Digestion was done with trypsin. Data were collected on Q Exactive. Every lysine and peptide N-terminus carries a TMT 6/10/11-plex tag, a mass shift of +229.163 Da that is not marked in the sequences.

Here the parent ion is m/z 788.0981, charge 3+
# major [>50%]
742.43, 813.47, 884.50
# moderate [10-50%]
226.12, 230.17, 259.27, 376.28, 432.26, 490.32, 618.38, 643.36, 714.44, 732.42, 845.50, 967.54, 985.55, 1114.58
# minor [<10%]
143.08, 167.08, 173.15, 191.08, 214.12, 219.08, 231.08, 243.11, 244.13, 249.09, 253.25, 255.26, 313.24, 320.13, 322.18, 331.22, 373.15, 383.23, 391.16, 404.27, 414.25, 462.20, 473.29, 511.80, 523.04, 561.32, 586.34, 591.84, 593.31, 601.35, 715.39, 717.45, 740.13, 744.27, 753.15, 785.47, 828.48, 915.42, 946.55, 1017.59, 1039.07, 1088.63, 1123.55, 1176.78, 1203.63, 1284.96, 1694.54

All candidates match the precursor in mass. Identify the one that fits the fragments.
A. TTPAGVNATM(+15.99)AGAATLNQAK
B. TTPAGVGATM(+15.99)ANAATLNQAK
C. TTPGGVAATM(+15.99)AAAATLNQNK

The answer is C, TTPGGVAATM(+15.99)AAAATLNQNK. For the b and y ions, the match counts are 3 for A, 7 for B and 17 for C.

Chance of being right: 0.99
Ions assigned: 376.28 y1, 490.32 y2, 618.38 y3, 732.42 y4, 845.50 y5, 946.55 y6, 1017.59 y7, 1088.63 y8, 331.22 b1, 432.26 b2, 586.34 b4, 643.36 b5, 742.43 b6, 813.47 b7, 884.50 b8, 985.55 b9, 1203.63 b11, 473.29 y2-NH3, 601.35 y3-NH3, 715.39 y4-NH3, 828.48 y5-NH3, 414.25 b2-H2O, 967.54 b9-H2O, 1114.58 b10-H2O, 404.27 a2, 714.44 a6, 785.47 a7, 143.08 internal-AA, 191.08 internal-M(+15.99)A-CO, 214.12 internal-GGV, 219.08 internal-M(+15.99)A, 226.12 internal-AAT-H2O, 231.08 internal-TM(+15.99)-H2O, 243.11 internal-NQ, 244.13 internal-AAT, 249.09 internal-TM(+15.99), 320.13 internal-ATM(+15.99), 391.16 internal-AATM(+15.99), 230.17 whole tag